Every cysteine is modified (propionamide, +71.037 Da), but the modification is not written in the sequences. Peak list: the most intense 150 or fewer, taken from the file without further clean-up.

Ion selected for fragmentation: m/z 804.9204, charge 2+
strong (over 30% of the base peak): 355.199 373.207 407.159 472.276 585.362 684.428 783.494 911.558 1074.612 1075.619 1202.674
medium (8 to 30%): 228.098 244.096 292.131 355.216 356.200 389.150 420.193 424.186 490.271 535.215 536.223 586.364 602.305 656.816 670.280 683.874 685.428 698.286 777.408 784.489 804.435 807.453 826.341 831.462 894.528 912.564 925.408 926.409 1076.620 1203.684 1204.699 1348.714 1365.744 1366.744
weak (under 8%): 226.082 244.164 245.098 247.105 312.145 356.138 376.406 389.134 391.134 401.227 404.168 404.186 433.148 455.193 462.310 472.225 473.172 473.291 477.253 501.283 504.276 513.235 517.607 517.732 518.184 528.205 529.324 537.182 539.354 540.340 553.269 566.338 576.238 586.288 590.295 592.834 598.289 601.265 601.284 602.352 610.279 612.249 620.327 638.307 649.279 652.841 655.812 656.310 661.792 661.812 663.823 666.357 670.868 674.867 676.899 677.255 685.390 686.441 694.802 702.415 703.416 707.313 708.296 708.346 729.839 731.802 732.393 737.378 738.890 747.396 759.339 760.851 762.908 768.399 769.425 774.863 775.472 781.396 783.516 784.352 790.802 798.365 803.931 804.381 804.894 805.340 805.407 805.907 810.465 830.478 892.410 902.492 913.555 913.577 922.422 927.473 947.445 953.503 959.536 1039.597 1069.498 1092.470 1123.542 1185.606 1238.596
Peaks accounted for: 244.164 is y(2) +PK | 373.207 is y(3) +E | 472.276 is y(4) +V | 585.362 is y(5) +L | 684.428 is y(6) +V | 783.494 is y(7) +V | 911.558 is y(8) +Q | 1074.612 is y(9) +Y | 1202.674 is y(10) +Q | 1365.744 is y(11) +Y | 747.396 is y(12)^2 +Q | 244.096 is b(2) +DQ | 407.159 is b(3) +Y | 535.215 is b(4) +Q | 698.286 is b(5) +Y | 826.341 is b(6) +Q | 925.408 is b(7) +V | 355.199 is y(3)-H2O | 894.528 is y(8)-NH3 | 592.834 is y(10)-H2O^2 | 1348.714 is y(11)-NH3 | 674.867 is y(11)-NH3^2 | 738.890 is y(12)-NH3^2 | 226.082 is b(2)-H2O | 389.150 is b(3)-H2O | 518.184 is b(4)-NH3 | 670.280 is a(5) | 292.131 is int QY | 455.193 is int YQY | 245.098 is b(2) M+1 | 356.200 is y(3)-H2O M+1 | 586.364 is y(5) M+1 | 685.428 is y(6) M+1 | 912.564 is y(8) M+1 | 926.409 is b(7) M+1 | 1075.619 is y(9) M+1 | 1076.620 is y(9) M+2 | 1203.684 is y(10) M+1 | 1366.744 is y(11) M+1
Suggested sequence: DQYQYQVVLVEPK
Certainty: confident
Molecular formula: C74H113N17O23
Theoretical neutral mass: 1607.8195 Da
Error: +4.2 ppm
Matched intensity: 53%
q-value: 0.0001
Protein: 2',3'-cyclic-nucleotide 3'-phosphodiesterase (CNP, P09543)
Taxon: Homo sapiens
Neutral mass: 1607.826 Da
Residues whose order the peaks leave open: P12-K13

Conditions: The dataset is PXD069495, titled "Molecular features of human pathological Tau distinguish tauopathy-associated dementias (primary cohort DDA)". Species: Homo sapiens. For digestion, trypsin was used. Measurements were performed with timsTOF Pro as the instrument.